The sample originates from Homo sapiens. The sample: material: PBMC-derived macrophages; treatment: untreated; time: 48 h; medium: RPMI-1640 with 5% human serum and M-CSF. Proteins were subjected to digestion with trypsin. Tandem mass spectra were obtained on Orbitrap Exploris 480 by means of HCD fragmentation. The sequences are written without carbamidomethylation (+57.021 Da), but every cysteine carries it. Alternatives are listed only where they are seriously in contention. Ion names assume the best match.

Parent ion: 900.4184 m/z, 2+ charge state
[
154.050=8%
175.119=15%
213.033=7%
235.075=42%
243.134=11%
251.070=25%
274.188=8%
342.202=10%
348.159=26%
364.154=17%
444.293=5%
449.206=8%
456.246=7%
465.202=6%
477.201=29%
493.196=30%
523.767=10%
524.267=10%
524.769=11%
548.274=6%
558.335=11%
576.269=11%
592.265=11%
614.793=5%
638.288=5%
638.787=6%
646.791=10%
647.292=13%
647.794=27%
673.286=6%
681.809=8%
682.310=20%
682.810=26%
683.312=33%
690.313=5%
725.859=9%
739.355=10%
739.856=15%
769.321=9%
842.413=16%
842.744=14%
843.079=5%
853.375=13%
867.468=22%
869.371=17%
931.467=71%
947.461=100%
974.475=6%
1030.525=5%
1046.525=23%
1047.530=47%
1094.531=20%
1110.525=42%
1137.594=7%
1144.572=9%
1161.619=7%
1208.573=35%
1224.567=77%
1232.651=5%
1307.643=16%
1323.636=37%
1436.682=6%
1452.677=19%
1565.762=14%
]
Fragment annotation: 175.119 -> y1 +R; 274.188 -> y2 +V; 444.293 -> y4 +GI; 558.335 -> y5 +N; 947.461 -> y8 +PM(+31.99)E; 1110.525 -> y9 +Y; 1224.567 -> y10 +N; 1323.636 -> y11 +V; 1452.677 -> y12 +E; 1565.762 -> y13 +L; 235.075 -> b2 +SM(+15.99); 348.159 -> b3 +L; 477.201 -> b4 +E; 576.269 -> b5 +V; 690.313 -> b6 +N; 853.375 -> b7 +Y; 673.286 -> b6-NH3; 449.206 -> a4; 548.274 -> a5; 342.202 -> internal LEV; 456.246 -> internal LEVN
Plausible peptides:
1) SM(+15.99)LEVNYPM(+31.99)ENGIVR (confidence 85%)
2) something else (confidence 15%)
Elemental formula: C75H122N20O27S2
Calculated mass: 1798.8230 Da
Mass error: -0.4 ppm
Matched intensity: 42%
Bond coverage: 10 of 14
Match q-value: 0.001
Protein: Actin-related protein 2 (ACTR2, P61160)
Measured neutral mass: 1798.822 Da
Order taken from the database: S1-M2, P8-E10, G12-I13